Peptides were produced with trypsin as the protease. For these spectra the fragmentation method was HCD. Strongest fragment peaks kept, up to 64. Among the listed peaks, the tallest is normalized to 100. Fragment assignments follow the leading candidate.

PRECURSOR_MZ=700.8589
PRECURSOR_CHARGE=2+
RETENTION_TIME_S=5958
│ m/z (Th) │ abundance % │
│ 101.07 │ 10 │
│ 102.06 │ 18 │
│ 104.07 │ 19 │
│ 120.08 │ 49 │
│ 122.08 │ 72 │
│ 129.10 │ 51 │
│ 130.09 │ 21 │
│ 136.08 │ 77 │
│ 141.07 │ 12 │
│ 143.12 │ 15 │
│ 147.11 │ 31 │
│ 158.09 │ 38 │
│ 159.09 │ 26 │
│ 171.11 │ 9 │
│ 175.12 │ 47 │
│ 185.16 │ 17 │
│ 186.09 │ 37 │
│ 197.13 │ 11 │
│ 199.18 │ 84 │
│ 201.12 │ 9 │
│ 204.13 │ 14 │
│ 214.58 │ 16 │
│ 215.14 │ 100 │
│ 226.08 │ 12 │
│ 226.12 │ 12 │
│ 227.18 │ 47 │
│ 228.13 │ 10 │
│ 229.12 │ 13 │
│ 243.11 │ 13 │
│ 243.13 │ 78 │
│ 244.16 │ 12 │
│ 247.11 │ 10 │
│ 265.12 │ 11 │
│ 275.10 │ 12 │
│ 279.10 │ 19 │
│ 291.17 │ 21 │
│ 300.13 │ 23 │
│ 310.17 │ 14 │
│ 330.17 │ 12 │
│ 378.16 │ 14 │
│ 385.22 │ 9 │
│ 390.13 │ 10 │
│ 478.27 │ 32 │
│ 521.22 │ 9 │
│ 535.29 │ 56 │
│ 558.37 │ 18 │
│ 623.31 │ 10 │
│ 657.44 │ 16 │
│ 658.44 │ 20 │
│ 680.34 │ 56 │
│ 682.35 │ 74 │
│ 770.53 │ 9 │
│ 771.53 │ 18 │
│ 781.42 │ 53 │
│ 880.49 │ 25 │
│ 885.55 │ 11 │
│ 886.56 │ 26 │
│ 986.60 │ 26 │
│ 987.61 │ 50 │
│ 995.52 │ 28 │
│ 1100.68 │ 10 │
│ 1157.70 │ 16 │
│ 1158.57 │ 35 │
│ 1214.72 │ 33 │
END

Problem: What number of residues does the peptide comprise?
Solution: A total of 12 residues.

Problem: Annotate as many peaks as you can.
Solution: 147.11 y1 +K; 310.17 y2 +Y; 478.27 y4 +PA; 535.29 y5 +G; 682.35 y6 +F; 781.42 y7 +V; 880.49 y8 +V; 995.52 y9 +D; 1158.57 y10 +Y; 243.13 b2 +LE; 521.22 b4 +YD; 129.10 y1-18; 130.09 y1-17; 215.14 a2; 226.12 GPA internal; 378.16 YDV internal; 102.06 imm(E); 120.08 imm(F); 136.08 imm(Y)

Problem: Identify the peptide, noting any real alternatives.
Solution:
- LEYDVVFGPAYK | 99%

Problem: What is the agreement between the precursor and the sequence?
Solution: Error +0.6 ppm vs. calculated m/z 700.8585.